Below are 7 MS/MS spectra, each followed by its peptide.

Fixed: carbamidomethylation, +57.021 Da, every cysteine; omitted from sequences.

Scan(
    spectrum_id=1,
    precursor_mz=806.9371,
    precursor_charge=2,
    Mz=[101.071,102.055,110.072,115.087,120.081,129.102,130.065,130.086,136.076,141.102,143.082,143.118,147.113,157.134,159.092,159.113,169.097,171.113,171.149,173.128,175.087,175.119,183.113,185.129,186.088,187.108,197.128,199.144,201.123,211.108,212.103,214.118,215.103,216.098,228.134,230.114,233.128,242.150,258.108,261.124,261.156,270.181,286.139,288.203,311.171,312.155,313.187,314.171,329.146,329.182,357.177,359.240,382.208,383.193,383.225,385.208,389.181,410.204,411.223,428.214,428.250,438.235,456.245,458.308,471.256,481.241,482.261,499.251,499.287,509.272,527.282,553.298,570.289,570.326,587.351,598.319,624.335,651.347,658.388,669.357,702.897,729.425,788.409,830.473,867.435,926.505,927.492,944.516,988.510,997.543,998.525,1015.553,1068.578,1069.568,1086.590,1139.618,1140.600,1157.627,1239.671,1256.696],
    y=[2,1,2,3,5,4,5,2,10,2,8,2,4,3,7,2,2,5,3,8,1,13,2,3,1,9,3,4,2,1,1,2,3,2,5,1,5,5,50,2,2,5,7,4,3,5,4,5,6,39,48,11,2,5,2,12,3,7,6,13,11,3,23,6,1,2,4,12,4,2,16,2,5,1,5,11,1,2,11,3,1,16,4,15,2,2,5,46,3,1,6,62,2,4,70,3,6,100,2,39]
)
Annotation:
- 175.119: y1
- 288.203: y2
- 359.240: y3
- 458.308: y4
- 587.351: y5
- 658.388: y6
- 729.425: y7
- 830.473: y8
- 944.516: y9
- 1015.553: y10
- 1086.590: y11
- 1157.627: y12
- 1256.696: y13
- 143.082: b2
- 258.108: b3
- 357.177: b4
- 456.245: b5
- 527.282: b6
- 598.319: b7
- 669.357: b8
- 570.326: y5-NH3
- 926.505: y9-H2O
- 927.492: y9-NH3
- 997.543: y10-H2O
- 998.525: y10-NH3
- 1068.578: y11-H2O
- 1069.568: y11-NH3
- 1139.618: y12-H2O
- 1140.600: y12-NH3
- 1239.671: y13-NH3
- 438.235: b5-H2O
- 509.272: b6-H2O
- 651.347: b8-H2O
- 115.087: a2
- 230.114: a3
- 329.182: a4
- 428.250: a5
- 499.287: a6
- 143.118: internal VA-CO
- 157.134: internal AL-CO
- 171.113: internal VA
- 171.149: internal VV-CO
- 185.129: internal AL
- 186.088: internal AN
- 187.108: internal DV-CO
- 199.144: internal VV
- 214.118: internal AAA
- 215.103: internal DV
- 216.098: internal NT
- 242.150: internal VAA
- 270.181: internal VVA
- 286.139: internal ADV
- 313.187: internal VAAA
- 314.171: internal DVV
- 385.208: internal ADVV
- 102.055: imm(E)
Best hit: AADVVAAANTAAEVALR
Confidence: confident
Next best: none in contention

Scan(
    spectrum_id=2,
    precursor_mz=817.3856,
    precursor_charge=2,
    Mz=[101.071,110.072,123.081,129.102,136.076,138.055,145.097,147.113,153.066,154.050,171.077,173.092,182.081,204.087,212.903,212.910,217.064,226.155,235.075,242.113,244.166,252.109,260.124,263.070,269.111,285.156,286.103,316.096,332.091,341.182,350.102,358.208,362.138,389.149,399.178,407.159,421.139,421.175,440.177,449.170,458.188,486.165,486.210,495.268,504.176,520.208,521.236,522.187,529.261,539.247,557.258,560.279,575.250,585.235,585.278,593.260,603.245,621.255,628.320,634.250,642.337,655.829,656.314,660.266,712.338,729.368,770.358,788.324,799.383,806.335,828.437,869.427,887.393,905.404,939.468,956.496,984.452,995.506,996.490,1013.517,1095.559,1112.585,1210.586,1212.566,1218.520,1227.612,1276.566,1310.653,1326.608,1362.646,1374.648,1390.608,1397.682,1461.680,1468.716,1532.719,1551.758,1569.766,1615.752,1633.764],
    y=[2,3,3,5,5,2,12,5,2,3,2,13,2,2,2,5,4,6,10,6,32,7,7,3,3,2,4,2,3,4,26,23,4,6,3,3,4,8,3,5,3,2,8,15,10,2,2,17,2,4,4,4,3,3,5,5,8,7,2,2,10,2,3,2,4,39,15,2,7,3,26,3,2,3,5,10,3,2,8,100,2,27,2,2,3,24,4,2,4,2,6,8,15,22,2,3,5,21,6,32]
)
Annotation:
- 147.113: y1
- 244.166: y2
- 358.208: y3
- 495.268: y4
- 642.337: y5
- 729.368: y6
- 828.437: y7
- 956.496: y8
- 1013.517: y9
- 1112.585: y10
- 1227.612: y11
- 1374.648: y12
- 1461.680: y13
- 1532.719: y14
- 173.092: b2
- 260.124: b3
- 407.159: b4
- 522.187: b5
- 621.255: b6
- 806.335: b8
- 905.404: b9
- 1276.566: b12
- 1390.608: b13
- 129.102: y1-H2O
- 226.155: y2-H2O
- 341.182: y3-NH3
- 712.338: y6-NH3
- 939.468: y8-NH3
- 995.506: y9-H2O
- 996.490: y9-NH3
- 1095.559: y10-NH3
- 1210.586: y11-NH3
- 1310.653: y12-CH4SO
- 1397.682: y13-CH4SO
- 1468.716: y14-CH4SO
- 242.113: b3-H2O
- 389.149: b4-H2O
- 458.188: b5-CH4SO
- 504.176: b5-H2O
- 557.258: b6-CH4SO
- 603.245: b6-H2O
- 660.266: b7-H2O
- 788.324: b8-H2O
- 887.393: b9-H2O
- 1212.566: b12-CH4SO
- 1326.608: b13-CH4SO
- 145.097: a2
- 593.260: a6
- 1633.764: precursor
- 217.064: internal SM(+15.99)-H2O
- 235.075: internal SM(+15.99)
- 252.109: internal HN
- 263.070: internal M(+15.99)D
- 285.156: internal VGQ
- 332.091: internal SM(+15.99)D-H2O
- 350.102: internal SM(+15.99)D
- 362.138: internal M(+15.99)DV
- 399.178: internal FHN
- 421.139: internal ASM(+15.99)D
- 449.170: internal SM(+15.99)DV
- 486.210: internal SFHN
- 101.071: imm(Q)
- 110.072: imm(H)
Best hit: TASM(+15.99)DVGQVSFHNPK
Confidence: confident
Next best: none in contention

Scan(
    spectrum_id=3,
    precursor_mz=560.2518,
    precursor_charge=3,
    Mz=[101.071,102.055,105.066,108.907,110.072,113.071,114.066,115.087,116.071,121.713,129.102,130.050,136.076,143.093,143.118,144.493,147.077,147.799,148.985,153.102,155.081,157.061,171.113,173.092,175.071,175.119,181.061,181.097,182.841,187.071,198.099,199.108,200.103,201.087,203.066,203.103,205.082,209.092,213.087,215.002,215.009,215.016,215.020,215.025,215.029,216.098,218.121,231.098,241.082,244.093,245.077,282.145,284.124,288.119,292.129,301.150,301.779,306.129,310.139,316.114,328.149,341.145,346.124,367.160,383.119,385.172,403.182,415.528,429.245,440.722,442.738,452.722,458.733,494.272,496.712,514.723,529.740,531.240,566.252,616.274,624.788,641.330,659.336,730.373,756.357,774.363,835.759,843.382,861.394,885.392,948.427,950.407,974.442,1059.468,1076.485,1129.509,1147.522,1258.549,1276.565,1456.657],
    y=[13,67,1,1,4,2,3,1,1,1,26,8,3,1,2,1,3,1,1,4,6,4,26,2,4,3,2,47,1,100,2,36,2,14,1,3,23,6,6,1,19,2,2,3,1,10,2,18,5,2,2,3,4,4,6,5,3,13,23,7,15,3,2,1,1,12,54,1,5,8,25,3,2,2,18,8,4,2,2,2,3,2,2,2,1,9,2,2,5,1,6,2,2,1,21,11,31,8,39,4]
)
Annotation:
- 205.082: y2
- 306.129: y3
- 403.182: y4
- 301.150: b3
- 429.245: b4
- 659.336: b6
- 774.363: b7
- 861.394: b8
- 948.427: b9
- 1076.485: b10
- 1147.522: b11
- 1276.565: b12
- 187.071: y2-H2O
- 288.119: y3-H2O
- 385.172: y4-H2O
- 284.124: b3-NH3
- 641.330: b6-H2O
- 756.357: b7-H2O
- 843.382: b8-H2O
- 1059.468: b10-NH3
- 529.740: b10-H2O²⁺
- 1129.509: b11-H2O
- 1258.549: b12-H2O
- 1456.657: b14-H2O
- 147.077: internal SS-CO
- 157.061: internal SS-H2O
- 171.113: internal PT-CO
- 173.092: internal AE-CO
- 175.071: internal SS
- 181.097: internal PT-H2O
- 199.108: internal PT
- 200.103: internal QA
- 201.087: internal AE
- 203.066: internal DS
- 203.103: internal TE-CO
- 213.087: internal TE-H2O
- 216.098: internal SQ
- 231.098: internal TE
- 245.077: internal ED
- 310.139: internal EPT-H2O
- 328.149: internal EPT
- 346.124: internal TED
- 101.071: imm(Q)
- 102.055: imm(E)
Best hit: KGDKTEDSSQAEPTEG
Confidence: confident
Next best: none in contention

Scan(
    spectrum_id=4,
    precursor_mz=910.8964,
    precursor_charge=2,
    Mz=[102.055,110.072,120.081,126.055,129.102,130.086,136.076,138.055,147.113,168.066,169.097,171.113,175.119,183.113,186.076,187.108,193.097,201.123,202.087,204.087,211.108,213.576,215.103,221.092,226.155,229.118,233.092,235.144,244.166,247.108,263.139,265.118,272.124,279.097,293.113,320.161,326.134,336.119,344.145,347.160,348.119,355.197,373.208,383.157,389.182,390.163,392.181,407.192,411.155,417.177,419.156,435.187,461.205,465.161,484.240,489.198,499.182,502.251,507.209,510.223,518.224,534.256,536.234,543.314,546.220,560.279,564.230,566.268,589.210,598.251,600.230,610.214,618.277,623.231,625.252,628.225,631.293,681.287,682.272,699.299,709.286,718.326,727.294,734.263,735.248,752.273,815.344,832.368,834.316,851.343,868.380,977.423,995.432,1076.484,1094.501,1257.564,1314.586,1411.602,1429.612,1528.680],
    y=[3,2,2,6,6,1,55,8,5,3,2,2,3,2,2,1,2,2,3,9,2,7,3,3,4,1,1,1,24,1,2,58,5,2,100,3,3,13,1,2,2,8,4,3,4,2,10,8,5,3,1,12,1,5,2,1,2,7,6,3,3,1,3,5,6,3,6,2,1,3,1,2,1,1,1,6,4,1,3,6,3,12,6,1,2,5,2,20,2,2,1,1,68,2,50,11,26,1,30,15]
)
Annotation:
- 147.113: y1
- 244.166: y2
- 373.208: y3
- 502.251: y4
- 631.293: y5
- 718.326: y6
- 832.368: y7
- 995.432: y8
- 1094.501: y9
- 1257.564: y10
- 1314.586: y11
- 1429.612: y12
- 1528.680: y13
- 293.113: b2
- 392.181: b3
- 507.209: b4
- 564.230: b5
- 727.294: b6
- 129.102: y1-H2O
- 130.086: y1-NH3
- 226.155: y2-H2O
- 355.197: y3-H2O
- 484.240: y4-H2O
- 815.344: y7-NH3
- 977.423: y8-H2O
- 1076.484: y9-H2O
- 1411.602: y12-H2O
- 489.198: b4-H2O
- 546.220: b5-H2O
- 709.286: b6-H2O
- 265.118: a2
- 536.234: a5
- 699.299: a6
- 187.108: internal VD-CO
- 193.097: internal GY-CO
- 201.123: internal EV-CO
- 211.108: internal EV-H2O
- 215.103: internal VD
- 221.092: internal GY
- 229.118: internal EV
- 235.144: internal YV-CO
- 263.139: internal YV
- 272.124: internal VDG
- 320.161: internal GYV
- 326.134: internal EVD-H2O
- 336.119: internal DGY
- 344.145: internal EVD
- 435.187: internal VDGY
- 102.055: imm(E)
- 136.076: imm(Y)
Best hit: YEVDGYVYNSEEEPK
Confidence: confident
Next best: none in contention

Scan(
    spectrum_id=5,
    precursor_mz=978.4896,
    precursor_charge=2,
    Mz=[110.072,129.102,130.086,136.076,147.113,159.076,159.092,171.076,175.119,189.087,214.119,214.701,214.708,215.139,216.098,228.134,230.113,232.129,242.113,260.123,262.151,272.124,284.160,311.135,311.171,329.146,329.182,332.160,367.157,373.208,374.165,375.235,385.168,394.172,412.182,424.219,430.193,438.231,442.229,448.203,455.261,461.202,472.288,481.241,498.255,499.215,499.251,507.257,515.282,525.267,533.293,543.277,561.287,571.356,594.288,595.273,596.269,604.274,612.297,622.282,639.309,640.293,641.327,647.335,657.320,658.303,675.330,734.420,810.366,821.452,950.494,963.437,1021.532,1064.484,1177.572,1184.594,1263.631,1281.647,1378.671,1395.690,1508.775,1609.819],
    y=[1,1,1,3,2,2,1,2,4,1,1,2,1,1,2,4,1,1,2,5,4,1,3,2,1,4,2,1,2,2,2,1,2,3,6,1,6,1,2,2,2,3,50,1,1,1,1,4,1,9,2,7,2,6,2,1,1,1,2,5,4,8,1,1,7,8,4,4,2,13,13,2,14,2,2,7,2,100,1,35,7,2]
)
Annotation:
- 175.119: y1
- 262.151: y2
- 375.235: y3
- 472.288: y4
- 571.356: y5
- 734.420: y6
- 821.452: y7
- 950.494: y8
- 1021.532: y9
- 1184.594: y10
- 1281.647: y11
- 641.327: y11²⁺
- 1395.690: y12
- 1508.775: y13
- 1609.819: y14
- 159.076: b2
- 260.123: b3
- 448.203: b5
- 561.287: b6
- 675.330: b7
- 455.261: y4-NH3
- 1263.631: y11-H2O
- 1378.671: y12-NH3
- 242.113: b3-H2O
- 329.146: b4-H2O
- 430.193: b5-H2O
- 543.277: b6-H2O
- 657.320: b7-H2O
- 658.303: b7-NH3
- 232.129: a3
- 533.293: a6
- 647.335: a7
- 171.076: internal TS-H2O
- 189.087: internal TS
- 215.139: internal TL
- 228.134: internal LN
- 311.171: internal TLN-H2O
- 329.182: internal TLN
- 332.160: internal PYA
- 461.202: internal PYAE
- 136.076: imm(Y)
Best hit: TGTSTLNPYAESYVPISR
Confidence: confident
Next best: none in contention

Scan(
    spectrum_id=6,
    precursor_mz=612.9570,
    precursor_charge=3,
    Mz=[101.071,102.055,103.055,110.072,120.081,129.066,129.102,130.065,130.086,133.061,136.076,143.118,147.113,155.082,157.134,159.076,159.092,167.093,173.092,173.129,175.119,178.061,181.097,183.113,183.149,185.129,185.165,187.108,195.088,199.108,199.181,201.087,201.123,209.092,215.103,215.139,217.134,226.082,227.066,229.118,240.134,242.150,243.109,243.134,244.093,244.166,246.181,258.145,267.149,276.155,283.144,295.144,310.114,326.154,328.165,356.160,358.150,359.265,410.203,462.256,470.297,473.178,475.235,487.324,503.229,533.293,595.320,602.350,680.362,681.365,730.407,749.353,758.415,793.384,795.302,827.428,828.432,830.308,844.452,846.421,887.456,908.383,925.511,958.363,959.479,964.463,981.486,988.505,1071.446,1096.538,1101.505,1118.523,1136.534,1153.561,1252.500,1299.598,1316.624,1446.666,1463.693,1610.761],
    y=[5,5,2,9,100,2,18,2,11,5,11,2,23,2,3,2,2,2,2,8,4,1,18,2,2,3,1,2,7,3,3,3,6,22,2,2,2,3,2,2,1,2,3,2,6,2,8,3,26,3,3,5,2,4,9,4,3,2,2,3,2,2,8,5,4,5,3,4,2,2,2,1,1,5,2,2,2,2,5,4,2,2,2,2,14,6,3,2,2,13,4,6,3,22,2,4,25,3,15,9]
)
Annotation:
- 147.113: y1
- 246.181: y2
- 359.265: y3
- 487.324: y4
- 244.166: y4²⁺
- 602.350: y5
- 730.407: y6
- 844.452: y7
- 959.479: y8
- 1096.538: y9
- 1153.561: y10
- 1316.624: y11
- 1463.693: y12
- 1610.761: y13
- 129.102: y1-H2O
- 130.086: y1-NH3
- 470.297: y4-NH3
- 827.428: y7-NH3
- 1136.534: y10-NH3
- 1299.598: y11-NH3
- 1446.666: y12-NH3
- 209.092: b2-H2O
- 356.160: b3-H2O
- 503.229: b4-H2O
- 102.055: a1
- 199.108: a2
- 167.093: internal GH-CO
- 195.088: internal GH
- 242.150: internal QL
- 243.109: internal NQ
- 244.093: internal QD
- 267.149: internal FF-CO
- 295.144: internal FF
- 310.114: internal GHD
- 358.150: internal YGH
- 473.178: internal YGHD
- 101.071: imm(Q)
- 110.072: imm(H)
- 120.081: imm(F)
- 136.076: imm(Y)
Best hit: EPFFYGHDNQDQLVK
Confidence: confident
Next best: none in contention

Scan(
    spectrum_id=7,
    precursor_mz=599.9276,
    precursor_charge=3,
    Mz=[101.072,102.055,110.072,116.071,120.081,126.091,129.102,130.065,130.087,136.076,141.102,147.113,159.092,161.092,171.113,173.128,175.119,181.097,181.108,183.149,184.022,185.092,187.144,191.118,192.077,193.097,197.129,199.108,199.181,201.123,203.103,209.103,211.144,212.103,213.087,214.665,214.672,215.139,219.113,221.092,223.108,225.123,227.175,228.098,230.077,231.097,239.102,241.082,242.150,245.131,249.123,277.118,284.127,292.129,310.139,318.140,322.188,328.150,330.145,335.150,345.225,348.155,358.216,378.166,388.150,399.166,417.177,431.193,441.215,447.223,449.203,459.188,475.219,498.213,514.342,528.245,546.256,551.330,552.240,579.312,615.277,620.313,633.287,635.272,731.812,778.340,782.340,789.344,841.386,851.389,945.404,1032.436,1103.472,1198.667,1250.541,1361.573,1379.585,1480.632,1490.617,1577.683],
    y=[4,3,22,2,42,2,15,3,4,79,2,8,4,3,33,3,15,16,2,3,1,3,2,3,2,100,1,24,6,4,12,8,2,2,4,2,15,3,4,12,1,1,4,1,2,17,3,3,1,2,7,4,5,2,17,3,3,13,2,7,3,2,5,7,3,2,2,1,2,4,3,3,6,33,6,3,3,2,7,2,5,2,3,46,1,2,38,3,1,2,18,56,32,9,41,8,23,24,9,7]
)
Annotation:
- 175.119: y1
- 335.150: y2
- 498.213: y3
- 635.272: y4
- 782.340: y5
- 945.404: y6
- 1032.436: y7
- 1103.472: y8
- 552.240: y8²⁺
- 1250.541: y9
- 1379.585: y10
- 1480.632: y11
- 1577.683: y12
- 789.344: y12²⁺
- 221.092: b2
- 1361.573: y10-H2O
- 731.812: y11-H2O²⁺
- 193.097: a2
- 171.113: internal PT-CO
- 181.097: internal PT-H2O
- 191.118: internal FA-CO
- 199.108: internal PT
- 203.103: internal TE-CO
- 213.087: internal TE-H2O
- 219.113: internal FA
- 231.097: internal TE
- 249.123: internal EF-CO
- 277.118: internal EF
- 310.139: internal PTE-H2O
- 328.150: internal PTE
- 330.145: internal EFA-H2O
- 348.155: internal EFA
- 378.166: internal TEF
- 449.203: internal TEFA
- 475.219: internal PTEF
- 546.256: internal PTEFA
- 633.287: internal PTEFAS
- 102.055: imm(E)
- 110.072: imm(H)
- 120.081: imm(F)
- 136.076: imm(Y)
Best hit: GYPTEFASYFHYCR
Confidence: confident
Next best: none in contention

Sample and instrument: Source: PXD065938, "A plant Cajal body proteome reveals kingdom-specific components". Sample origin: Nicotiana benthamiana. Protein cleavage by trypsin. Charge deconvolution was applied to those fragments whose charge was readable.